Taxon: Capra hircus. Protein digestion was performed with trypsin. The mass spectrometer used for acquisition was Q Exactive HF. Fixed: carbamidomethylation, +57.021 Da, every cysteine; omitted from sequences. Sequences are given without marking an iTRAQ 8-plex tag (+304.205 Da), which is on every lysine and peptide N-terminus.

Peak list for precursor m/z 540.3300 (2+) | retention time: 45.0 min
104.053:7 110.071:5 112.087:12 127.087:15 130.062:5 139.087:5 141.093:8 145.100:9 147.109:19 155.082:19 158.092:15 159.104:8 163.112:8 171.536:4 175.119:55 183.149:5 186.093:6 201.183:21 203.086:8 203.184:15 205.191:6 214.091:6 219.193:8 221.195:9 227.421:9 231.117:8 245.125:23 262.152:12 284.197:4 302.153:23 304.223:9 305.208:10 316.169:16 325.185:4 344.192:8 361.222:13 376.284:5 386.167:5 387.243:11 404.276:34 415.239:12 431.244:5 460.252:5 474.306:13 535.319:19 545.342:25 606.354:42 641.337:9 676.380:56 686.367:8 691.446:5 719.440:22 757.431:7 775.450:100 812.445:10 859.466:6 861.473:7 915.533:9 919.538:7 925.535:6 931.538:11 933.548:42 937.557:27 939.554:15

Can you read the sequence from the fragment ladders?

Precursor m/z 540.3300 at 2+ works out to 1078.645 Da neutral mass.

The y ions, taken from the C-terminus, build up from water plus a proton (19.018):
y1 175.119: +156.101 = R
y2 262.152: +87.033 = S
y3 361.222: +99.070 = V
y4 474.306: +113.084 = L/I
y5 545.342: +71.036 = A
y6 676.380: +131.038 = M
Intact peptide (MH+) less the final y ion: 403.27 = V with the terminal +304.21

Here is the b series, read from the N-terminus and starting from a proton (1.007):
b1 404.276: +403.269 = V with the terminal +304.21
b2 535.319: +131.043 = M
b3 606.354: +71.035 = A
b4 719.440: +113.086 = L/I
Gap from the last b ion to MH+ - H2O: 342.20 = an unassigned stretch

Peptide matched to the spectrum: VMALVSR, computed mass 1078.648 Da. Telling L from I takes more than these masses.

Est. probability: 0.99
Peak identities:
immonium M 104.05
immonium R-NH3 112.09
y1-NH3 158.09
y1 175.12
y2-NH3 245.13
y2 262.15
internal ALV 284.20
internal MAL 316.17
y3-NH3 344.19
y3 361.22
a1 376.28
b1 404.28
internal MALV 415.24
y4 474.31
b2 535.32
y5 545.34
b3 606.35
y6 676.38
a4 691.45
b4 719.44